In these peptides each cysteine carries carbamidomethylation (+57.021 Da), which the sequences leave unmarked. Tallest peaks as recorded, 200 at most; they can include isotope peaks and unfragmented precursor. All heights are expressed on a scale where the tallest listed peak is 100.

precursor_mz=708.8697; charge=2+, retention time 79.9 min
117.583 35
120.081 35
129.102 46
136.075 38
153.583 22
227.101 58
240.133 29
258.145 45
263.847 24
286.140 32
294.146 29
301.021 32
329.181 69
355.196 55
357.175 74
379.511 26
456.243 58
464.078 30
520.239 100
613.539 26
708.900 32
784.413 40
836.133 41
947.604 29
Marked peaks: 294.15 y2 +KM[Oxidation], 520.24 y4 +PE, 286.14 b3 +N[Deamidated]GL, 357.18 b4 +A, 456.24 b5 +V, 784.41 y8-64, 258.15 a3, 329.18 a4, 355.20 internal PEK
Best match: N[Deamidated]GLAVLGISAPEKM[Oxidation]
How sure: favoured, 65%
Lower-ranked matches: none found

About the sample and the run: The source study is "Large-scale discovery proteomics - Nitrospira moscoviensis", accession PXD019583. The sample is from Nitrospira moscoviensis. Conditions of this sample: run type: fraction series; strain: M-1; genome: NZ_CP011801.1; material: cells; medium: NOB mineral salts medium with nitrite; setting: membrane bioreactor, steady state; extract: soluble protein fraction, high pH reversed-phase fractionated; fraction: high pH fraction 5. Proteins were cut into peptides with trypsin. The spectra were recorded on Q Exactive.